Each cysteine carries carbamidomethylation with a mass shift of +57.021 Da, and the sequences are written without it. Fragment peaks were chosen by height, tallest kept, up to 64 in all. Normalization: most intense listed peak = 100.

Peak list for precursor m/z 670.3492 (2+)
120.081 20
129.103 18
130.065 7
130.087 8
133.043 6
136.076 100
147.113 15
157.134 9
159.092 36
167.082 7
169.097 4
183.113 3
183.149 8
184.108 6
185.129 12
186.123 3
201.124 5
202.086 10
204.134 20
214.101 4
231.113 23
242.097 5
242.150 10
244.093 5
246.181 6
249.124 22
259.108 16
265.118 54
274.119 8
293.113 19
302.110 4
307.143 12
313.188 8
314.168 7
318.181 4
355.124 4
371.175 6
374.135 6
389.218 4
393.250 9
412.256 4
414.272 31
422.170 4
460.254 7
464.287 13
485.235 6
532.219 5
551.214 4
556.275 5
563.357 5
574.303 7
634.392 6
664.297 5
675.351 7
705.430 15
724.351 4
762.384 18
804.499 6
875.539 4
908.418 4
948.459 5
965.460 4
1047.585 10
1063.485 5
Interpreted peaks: 147.113: y1 +K, 246.181: y2 +V, 393.250: y3 +F, 464.287: y4 +A, 563.357: y5 +V, 634.392: y6 +A, 705.430: y7 +A, 804.499: y8 +V, 875.539: y9 +A, 1047.585: y11 +GD, 293.113: b2 +YE, 129.103: y1-H2O, 130.087: y1-NH3, 265.118: a2, 242.150: AVA internal, 244.093: GDA internal, 313.188: AVAA internal, 318.181: VAF internal, 389.218: AVAF internal, 120.081: F immonium, 136.076: Y immonium
Proposed peptides: {"YEGDAVAAVAFVK": 0.99}
Modifications: none
Theoretical neutral mass: 1338.6820 Da
Precursor error: +1.4 ppm
Observed mass: 1338.684 Da
Stretches of unproven order: Y1-E2, G3-D4

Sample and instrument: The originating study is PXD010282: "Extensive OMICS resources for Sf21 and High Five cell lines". The study covers Spodoptera frugiperda and Trichoplusia ni. Sample conditions: strain: Sf21; material: cells; extract: tryptic peptides, high pH reversed-phase prefractionated; method: MaxQuant Andromeda peak list, HCD FTMS. The proteins underwent trypsin digestion. Multiply charged fragments may be listed at their singly charged m/z, since the data were charge-deconvoluted.